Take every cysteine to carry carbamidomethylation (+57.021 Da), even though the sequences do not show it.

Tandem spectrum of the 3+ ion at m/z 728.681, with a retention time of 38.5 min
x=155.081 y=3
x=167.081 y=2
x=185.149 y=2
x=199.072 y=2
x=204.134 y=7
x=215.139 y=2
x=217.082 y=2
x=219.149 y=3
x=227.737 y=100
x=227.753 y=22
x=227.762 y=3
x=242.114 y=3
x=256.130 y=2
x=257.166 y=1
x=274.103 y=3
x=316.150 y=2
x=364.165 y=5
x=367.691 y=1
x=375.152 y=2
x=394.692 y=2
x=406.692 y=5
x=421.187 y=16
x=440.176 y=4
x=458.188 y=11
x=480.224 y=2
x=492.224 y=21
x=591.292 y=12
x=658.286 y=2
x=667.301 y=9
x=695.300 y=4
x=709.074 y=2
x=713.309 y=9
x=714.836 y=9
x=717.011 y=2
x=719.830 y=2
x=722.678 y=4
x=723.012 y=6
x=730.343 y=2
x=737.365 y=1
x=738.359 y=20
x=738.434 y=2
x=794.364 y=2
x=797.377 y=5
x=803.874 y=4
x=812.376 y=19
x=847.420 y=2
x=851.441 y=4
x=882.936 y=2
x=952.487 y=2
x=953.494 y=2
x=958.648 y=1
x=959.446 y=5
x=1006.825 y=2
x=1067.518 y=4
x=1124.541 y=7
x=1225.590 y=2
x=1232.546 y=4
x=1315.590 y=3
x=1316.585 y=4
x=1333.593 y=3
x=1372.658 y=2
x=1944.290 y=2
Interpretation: PGSSEPSAVFTGDTLFVAGCGK
ID confidence: 0.99
Not ruled out: none close
Modified residues: only the fixed ones
Formula: C95H146N24O33S
Monoisotopic mass: 2183.0205 Da
Share of listed intensity explained: 51%
Residues whose order the peaks leave open: P1-G2, S4-E5, P6-A8, G21-K22
Peaks accounted for:
- 155.081: b2
- 199.072: int SE-H2O
- 204.134: y2
- 215.139: int TL
- 217.082: int SE
- 242.114: b3
- 256.130: int PSA
- 274.103: int TGD
- 364.165: y3
- 375.152: int TGDT
- 421.187: y4
- 440.176: b5-H2O
- 458.188: b5
- 492.224: y5
- 591.292: y6
- 695.300: b8-H2O
- 713.309: b8
- 722.678: parent-H2O^3
- 723.012: parent-NH3^3
- 738.359: y7
- 794.364: b9-H2O
- 812.376: b9
- 851.441: y8
- 952.487: y9
- 953.494: y9 M+1
- 959.446: b10
- 1067.518: y10
- 1124.541: y11
- 1225.590: y12
- 1232.546: b13
- 1315.590: b14-H2O
- 1316.585: b14-H2O M+1
- 1333.593: b14
- 1372.658: y13

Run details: The enzyme used for digestion was trypsin. Fragmentation: HCD.